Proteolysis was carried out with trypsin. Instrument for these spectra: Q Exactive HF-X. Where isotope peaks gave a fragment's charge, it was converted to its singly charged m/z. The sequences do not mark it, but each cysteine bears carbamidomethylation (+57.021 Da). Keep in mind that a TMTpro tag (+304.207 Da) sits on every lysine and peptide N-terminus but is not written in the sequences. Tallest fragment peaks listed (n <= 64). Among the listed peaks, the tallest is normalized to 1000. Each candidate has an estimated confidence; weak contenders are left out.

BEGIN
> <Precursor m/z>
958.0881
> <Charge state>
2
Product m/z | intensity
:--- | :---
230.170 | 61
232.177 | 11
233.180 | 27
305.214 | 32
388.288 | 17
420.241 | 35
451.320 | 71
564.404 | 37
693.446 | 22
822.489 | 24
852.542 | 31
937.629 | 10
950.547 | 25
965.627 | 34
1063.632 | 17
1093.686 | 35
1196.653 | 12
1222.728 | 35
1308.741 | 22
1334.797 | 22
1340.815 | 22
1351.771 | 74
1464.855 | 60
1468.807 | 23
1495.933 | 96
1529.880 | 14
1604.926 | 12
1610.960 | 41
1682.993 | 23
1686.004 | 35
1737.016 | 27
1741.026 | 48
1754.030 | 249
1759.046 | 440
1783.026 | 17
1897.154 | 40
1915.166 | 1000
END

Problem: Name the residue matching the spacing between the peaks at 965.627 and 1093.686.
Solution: That is a gap of 128.059, so it matches glutamine (Q) (residue mass 128.059).

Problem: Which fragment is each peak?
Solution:
mz,ion
305.214,whole tag
420.241,b1
451.320,y1
564.404,y2
693.446,y3
822.489,y4
852.542,b2
937.629,a3
950.547,y5
965.627,b3
1063.632,y6
1093.686,b4
1222.728,b5
1351.771,b6
1464.855,b7
1495.933,y7
1915.166,precursor

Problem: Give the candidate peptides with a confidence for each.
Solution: DKLQEELK
Probability correct: 0.99
Other candidates: n/a

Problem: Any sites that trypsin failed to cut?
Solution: 1 (after K2).

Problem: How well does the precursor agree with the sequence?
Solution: Expected m/z 958.0877; deviation +0.5 ppm.

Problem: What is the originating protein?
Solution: Dynactin subunit 1 (DCTN1, A0A9F5JBJ0), residues 381 to 388.

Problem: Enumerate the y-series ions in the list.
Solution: y1, y2, y3, y4, y5, y6 and y7.